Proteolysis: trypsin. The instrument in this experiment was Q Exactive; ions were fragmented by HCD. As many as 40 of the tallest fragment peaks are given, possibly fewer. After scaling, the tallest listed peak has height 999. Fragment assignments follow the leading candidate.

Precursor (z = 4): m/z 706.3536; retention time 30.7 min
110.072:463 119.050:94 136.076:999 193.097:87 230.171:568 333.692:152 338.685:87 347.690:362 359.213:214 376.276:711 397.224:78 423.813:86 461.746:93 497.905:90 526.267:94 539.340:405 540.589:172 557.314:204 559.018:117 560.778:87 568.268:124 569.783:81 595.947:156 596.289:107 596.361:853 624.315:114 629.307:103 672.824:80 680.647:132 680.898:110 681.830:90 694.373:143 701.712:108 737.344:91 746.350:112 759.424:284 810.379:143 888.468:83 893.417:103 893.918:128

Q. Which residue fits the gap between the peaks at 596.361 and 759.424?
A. The gap is 163.063, which matches tyrosine (Y), residue mass 163.063.

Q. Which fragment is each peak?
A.
ion	m/z
y1	376.276
y2	539.340
y3	596.361
y4	759.424
y5	888.468
b1	359.213
b3	557.314
b4	694.373
b4^2+	347.690
b5^2+	397.224
b6^2+	461.746
b7^2+	526.267
b8^2+	569.783
b10^2+	681.830
b11^2+	746.350
b11^3+	497.905
b12^2+	810.379
b12^3+	540.589
b4-18^2+	338.685
b8-18^2+	560.778
b9-18^2+	629.307
b10-18^2+	672.824
b11-18^2+	737.344
Imm-H	110.072
Imm-Y	136.076
tag ion	230.171

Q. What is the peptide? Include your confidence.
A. [+229.1629]-EPTHVEESHSQ[+0.9840]QTTLEYGYK[+229.1629]
Confidence: 0.85
Other possibilities: [+229.1629]-EPTHVEESHSQQ[+0.9840]TTLEYGYK[+229.1629], probability 0.15
These differ only in where the modification sits.

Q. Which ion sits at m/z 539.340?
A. The peak at m/z 539.340 is the ion y2, which here means the last 2 residues (YK), charge 1+.

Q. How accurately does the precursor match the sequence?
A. The error is +1.4 ppm relative to the theoretical m/z of 706.3526.